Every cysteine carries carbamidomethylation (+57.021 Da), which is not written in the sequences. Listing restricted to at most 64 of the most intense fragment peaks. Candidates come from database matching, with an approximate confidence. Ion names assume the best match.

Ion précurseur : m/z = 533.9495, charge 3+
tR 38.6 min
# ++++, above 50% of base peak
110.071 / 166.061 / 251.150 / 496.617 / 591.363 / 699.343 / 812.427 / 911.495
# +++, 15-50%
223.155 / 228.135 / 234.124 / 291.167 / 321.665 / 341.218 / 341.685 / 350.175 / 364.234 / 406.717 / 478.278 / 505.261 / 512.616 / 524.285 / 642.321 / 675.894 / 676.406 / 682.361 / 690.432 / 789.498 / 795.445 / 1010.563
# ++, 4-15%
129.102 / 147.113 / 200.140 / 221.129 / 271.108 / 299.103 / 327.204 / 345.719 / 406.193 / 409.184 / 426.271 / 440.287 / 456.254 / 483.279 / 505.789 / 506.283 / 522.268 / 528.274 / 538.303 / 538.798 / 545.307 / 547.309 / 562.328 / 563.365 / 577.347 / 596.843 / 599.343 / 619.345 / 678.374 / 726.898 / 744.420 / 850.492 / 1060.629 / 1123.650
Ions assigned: 545.307 -> y4 | 682.361 -> y5 | 341.685 -> y5++ | 795.445 -> y6 | 483.279 -> y8++ | 547.309 -> y9++ | 596.843 -> y10++ | 678.374 -> y11++ | 726.898 -> y12++ | 528.274 -> b9++ | 538.303 -> y9-H2O++ | 538.798 -> y9-NH3++ | 642.321 -> b6-CH4SO | 512.616 -> prec-CH4SO+++ | 110.071 -> imm(H)
Best candidate: M(+15.99)PYVQAVIHEIQR (90%)
Elemental formula: C71H114N20O20S
Monoisotopic mass: 1598.8239 Da
Mass error: +1.7 ppm
Matched intensity: 18%
Bond coverage: 8 of 12
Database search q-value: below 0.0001
Measured neutral mass: 1598.827 Da

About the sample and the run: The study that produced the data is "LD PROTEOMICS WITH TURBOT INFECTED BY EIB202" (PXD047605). Sample: Scophthalmus maximus. Recorded for this sample: material: liver lipid droplets; time: 48 hours post-injection; treatment: PBS injection (control). Cleaved with trypsin. The instrument was Q Exactive HF, and the fragmentation method was HCD.